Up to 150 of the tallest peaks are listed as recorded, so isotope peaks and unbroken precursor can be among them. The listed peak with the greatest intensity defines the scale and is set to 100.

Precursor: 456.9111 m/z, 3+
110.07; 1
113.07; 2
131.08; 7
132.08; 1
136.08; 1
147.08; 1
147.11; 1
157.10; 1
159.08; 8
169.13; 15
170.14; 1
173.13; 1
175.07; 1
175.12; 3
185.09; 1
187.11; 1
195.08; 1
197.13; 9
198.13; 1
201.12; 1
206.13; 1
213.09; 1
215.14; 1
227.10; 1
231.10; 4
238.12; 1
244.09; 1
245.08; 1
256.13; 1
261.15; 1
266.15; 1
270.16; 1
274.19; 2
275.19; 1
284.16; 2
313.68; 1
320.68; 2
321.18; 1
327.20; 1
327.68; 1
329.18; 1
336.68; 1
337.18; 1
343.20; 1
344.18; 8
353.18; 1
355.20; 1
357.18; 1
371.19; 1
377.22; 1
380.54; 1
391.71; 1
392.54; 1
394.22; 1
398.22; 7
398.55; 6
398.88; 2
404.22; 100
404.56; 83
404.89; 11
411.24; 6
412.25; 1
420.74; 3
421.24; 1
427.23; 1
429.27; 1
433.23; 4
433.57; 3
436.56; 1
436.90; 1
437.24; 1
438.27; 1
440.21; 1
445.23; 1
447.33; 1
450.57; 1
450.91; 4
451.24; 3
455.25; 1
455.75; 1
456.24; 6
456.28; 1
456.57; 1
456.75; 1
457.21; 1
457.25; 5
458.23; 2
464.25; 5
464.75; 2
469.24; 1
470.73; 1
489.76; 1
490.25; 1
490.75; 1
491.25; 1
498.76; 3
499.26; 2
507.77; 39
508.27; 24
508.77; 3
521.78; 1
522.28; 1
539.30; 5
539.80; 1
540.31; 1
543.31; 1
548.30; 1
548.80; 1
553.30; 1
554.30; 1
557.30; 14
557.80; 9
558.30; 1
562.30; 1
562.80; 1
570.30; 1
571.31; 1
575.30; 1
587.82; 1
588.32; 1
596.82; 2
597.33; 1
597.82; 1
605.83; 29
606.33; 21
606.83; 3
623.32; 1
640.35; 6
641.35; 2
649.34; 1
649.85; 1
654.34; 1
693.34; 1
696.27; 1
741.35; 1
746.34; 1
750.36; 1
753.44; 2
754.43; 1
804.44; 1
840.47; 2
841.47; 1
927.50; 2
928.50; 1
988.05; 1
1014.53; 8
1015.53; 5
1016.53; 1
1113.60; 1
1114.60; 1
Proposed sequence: ASPVSSSLTQHVR
ID confidence: firm
PTMs: none
Calculated mass: 1367.7157 Da
Mass error: -3.1 ppm
Bond coverage: 12 of 12
Order not shown by the fragments: none
What each peak is: 110.07 -> Imm-H, 131.08 -> a2+, 132.08 -> a2+ M+1, 147.08 -> SS-CO internal, 157.10 -> SP-CO internal, 159.08 -> b2+, 169.13 -> PV-CO internal, 170.14 -> PV-CO internal M+1, 173.13 -> SL-CO internal, 175.07 -> SS internal, 175.12 -> y1+, 185.09 -> SP internal, 187.11 -> VS internal, 197.13 -> PV internal, 198.13 -> PV internal M+1, 201.12 -> SL internal, 206.13 -> y3++, 215.14 -> LT internal, 238.12 -> b3-H2O+, 256.13 -> b3+, 266.15 -> SPV-H2O internal, 270.16 -> y4++, 274.19 -> y2+, 275.19 -> y2+ M+1, 284.16 -> SPV internal, 320.68 -> y5++, 321.18 -> y5++ M+1, 327.20 -> a4+, 343.20 -> LTQ internal, 355.20 -> b4+, 371.19 -> SPVS internal, 377.22 -> y6++, 394.22 -> y3-NH3+, 404.22 -> y11+++, 404.56 -> y11+++ M+1, 404.89 -> y11+++ M+2, 411.24 -> y3+, 412.25 -> y3+ M+1, 420.74 -> y7++, 421.24 -> y7++ M+1, 433.23 -> y12+++, 433.57 -> y12+++ M+1, 450.91 -> p-H2O+++, 451.24 -> p-H2O+++ M+1, 455.25 -> y8-H2O++, 455.75 -> y8-H2O++ M+1, 458.23 -> PVSSS internal, 464.25 -> y8++, 464.75 -> y8++ M+1, 498.76 -> y9-H2O++, 499.26 -> y9-H2O++ M+1, 507.77 -> y9++, 508.27 -> y9++ M+1, 508.77 -> y9++ M+2, 539.30 -> y4+, 540.31 -> y4+ M+1, 548.30 -> y10-H2O++, 548.80 -> y10-H2O++ M+1, 557.30 -> y10++, 557.80 -> y10++ M+1, 558.30 -> y10++ M+2, 571.31 -> PVSSSL internal, 596.82 -> y11-H2O++, 597.33 -> y11-H2O++ M+1, 605.83 -> y11++, 606.33 -> y11++ M+1, 606.83 -> y11++ M+2, 623.32 -> y5-NH3+, 640.35 -> y5+, 641.35 -> y5+ M+1, 649.34 -> y12++, 649.85 -> y12++ M+1, 753.44 -> y6+, 754.43 -> y6+ M+1, 840.47 -> y7+, 841.47 -> y7+ M+1, 927.50 -> y8+, 928.50 -> y8+ M+1, 1014.53 -> y9+, 1015.53 -> y9+ M+1, 1016.53 -> y9+ M+2, 1113.60 -> y10+, 1114.60 -> y10+ M+1

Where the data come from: Experimental condition: run type: standard. The fragmentation method was HCD. These are synthetic peptides, not a digest.